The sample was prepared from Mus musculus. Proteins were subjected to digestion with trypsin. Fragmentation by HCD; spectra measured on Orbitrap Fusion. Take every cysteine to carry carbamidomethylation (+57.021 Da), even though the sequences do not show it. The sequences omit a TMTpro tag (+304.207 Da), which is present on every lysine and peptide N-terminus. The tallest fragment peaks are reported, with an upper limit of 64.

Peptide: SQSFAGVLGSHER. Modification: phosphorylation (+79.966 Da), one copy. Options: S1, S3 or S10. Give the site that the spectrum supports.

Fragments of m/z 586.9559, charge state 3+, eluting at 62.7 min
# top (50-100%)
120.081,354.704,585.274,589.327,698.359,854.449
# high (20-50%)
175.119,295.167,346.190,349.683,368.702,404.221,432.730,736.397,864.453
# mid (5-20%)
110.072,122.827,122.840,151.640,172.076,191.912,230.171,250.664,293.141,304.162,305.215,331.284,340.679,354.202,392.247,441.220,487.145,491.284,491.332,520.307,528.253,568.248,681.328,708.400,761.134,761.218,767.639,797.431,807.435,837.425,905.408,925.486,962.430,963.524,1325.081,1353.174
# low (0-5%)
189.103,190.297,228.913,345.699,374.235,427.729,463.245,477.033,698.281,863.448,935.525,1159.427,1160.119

The modification must be on S3, not on S1, to fit b1 at 392.247 and b2 at 520.307. y5 at 585.274, y6 at 698.359 and y8 at 854.449 will fit S3 but will not fit S10. site: S3 | peptide: SQS(ph)FAGVLGSHER.

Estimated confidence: almost certain
Interpreted peaks:
ion	m/z
immonium H	110.072
immonium F	120.081
y1	175.119
y5 2+	293.141
y2	304.162
cleaved tag	305.215
y6-H2O 2+	340.679
y6 2+	349.683
b1	392.247
y8 2+	427.729
y3	441.220
y9 2+	463.245
b2	520.307
y4	528.253
y5-NH3	568.248
y5	585.274
b3-H3PO4	589.327
y6-NH3	681.328
y6	698.359
b4-H3PO4	736.397
y7	797.431
b5-H3PO4	807.435
y8-NH3	837.425
y8	854.449
b6-H3PO4	864.453
b5	905.408
y9	925.486
b6	962.430
b7-H3PO4	963.524